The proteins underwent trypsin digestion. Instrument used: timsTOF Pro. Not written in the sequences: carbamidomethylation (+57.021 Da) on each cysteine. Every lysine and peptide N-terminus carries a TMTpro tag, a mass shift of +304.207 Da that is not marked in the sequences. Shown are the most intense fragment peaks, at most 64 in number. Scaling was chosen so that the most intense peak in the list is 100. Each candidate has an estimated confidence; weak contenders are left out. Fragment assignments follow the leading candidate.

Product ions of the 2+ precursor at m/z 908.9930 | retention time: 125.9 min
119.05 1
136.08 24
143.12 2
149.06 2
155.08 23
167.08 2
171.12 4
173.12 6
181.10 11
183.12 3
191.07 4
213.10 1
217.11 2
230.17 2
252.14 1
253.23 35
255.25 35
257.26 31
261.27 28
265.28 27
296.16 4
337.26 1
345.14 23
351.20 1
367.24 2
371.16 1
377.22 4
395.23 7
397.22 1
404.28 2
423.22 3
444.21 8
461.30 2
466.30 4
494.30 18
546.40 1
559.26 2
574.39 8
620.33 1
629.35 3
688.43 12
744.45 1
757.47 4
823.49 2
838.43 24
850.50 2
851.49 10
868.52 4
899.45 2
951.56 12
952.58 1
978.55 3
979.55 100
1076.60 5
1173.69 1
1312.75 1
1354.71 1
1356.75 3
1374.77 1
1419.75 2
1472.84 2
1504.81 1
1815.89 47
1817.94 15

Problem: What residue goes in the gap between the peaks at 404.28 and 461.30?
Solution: With a residue mass of 57.02, glycine (G) matches the gap of 57.02.

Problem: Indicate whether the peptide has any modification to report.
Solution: None to report.

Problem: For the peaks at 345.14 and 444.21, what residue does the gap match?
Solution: The spacing of 99.07 matches valine (V), whose residue mass is 99.07.

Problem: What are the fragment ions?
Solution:
| m/z | ion |
|---|---|
| 345.14 | y4 |
| 444.21 | y5 |
| 838.43 | y9 |
| 404.28 | b1 |
| 461.30 | b2 |
| 574.39 | b3 |
| 688.43 | b4 |
| 851.49 | b5 |
| 979.55 | b6 |
| 1076.60 | b7 |
| 1472.84 | b11 |
| 1356.75 | b10-NH3 |
| 546.40 | a3 |
| 823.49 | a5 |
| 951.56 | a6 |
| 395.23 | int PPTV |
| 494.30 | int PPTVV |
| 136.08 | immonium Y |

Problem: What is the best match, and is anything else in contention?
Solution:
  VGINYQPPTVVPGGD | high, 99%

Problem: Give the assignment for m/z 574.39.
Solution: Peak m/z 574.39 -> b3: the first 3 residues (VGI), charge 1+.

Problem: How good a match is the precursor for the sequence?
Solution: By calculation the m/z is 908.9919, which means an error of +1.3 ppm.

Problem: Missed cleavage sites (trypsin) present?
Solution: No missed cleavages.

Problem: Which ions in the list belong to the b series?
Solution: b1, b2, b3, b4, b5, b6, b7 and b11.